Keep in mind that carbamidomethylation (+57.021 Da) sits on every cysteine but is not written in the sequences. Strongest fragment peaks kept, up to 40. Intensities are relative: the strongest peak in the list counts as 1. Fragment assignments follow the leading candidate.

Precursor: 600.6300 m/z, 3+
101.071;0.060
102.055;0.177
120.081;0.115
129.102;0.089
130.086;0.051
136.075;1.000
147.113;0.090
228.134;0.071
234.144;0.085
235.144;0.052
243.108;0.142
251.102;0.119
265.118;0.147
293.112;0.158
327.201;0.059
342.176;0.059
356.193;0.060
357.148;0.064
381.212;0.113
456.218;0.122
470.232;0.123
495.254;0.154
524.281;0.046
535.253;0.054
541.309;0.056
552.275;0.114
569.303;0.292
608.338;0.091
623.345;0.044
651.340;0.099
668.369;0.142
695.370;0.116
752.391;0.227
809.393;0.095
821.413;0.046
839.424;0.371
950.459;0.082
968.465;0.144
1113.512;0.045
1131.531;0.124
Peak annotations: 147.113 (y1) | 234.144 (y2) | 381.212 (y3) | 495.254 (y4) | 608.338 (y5) | 695.370 (y6) | 752.391 (y7) | 839.424 (y8) | 968.465 (y9) | 1131.531 (y10) | 342.176 (b3) | 456.218 (b4) | 569.303 (b5) | 668.369 (b6) | 129.102 (y1-H2O) | 130.086 (y1-NH3) | 821.413 (y8-H2O) | 950.459 (y9-H2O) | 1113.512 (y10-H2O) | 552.275 (b5-NH3) | 651.340 (b6-NH3) | 541.309 (a5) | 228.134 (internal-NL) | 243.108 (internal-NQ) | 265.118 (internal-YE-CO) | 293.112 (internal-YE) | 327.201 (internal-NLV) | 356.193 (internal-QNL) | 357.148 (internal-NQN) | 470.232 (internal-NQNL) | 101.071 (imm Q) | 102.055 (imm E) | 120.081 (imm F) | 136.075 (imm Y)
Putative IDs:
1. VNQNLVYESGSLNFSK with an M+1 precursor, probability 0.90
Mods: none
Formula: C79H123N21O27
Calculated monoisotopic mass: 1797.8897 Da
Explained intensity: 92%
Taxon: Homo sapiens
Neutral mass: 1798.868 Da (M+1 peak)
Order not fixed by the main ion series: V1-Q3

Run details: Sample origin: Homo sapiens. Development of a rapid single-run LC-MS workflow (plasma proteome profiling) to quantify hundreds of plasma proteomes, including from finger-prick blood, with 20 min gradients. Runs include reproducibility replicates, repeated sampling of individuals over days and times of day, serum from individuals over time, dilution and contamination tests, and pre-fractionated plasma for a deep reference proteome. Cleavage enzyme: trypsin. Note that fragmentation was by HCD.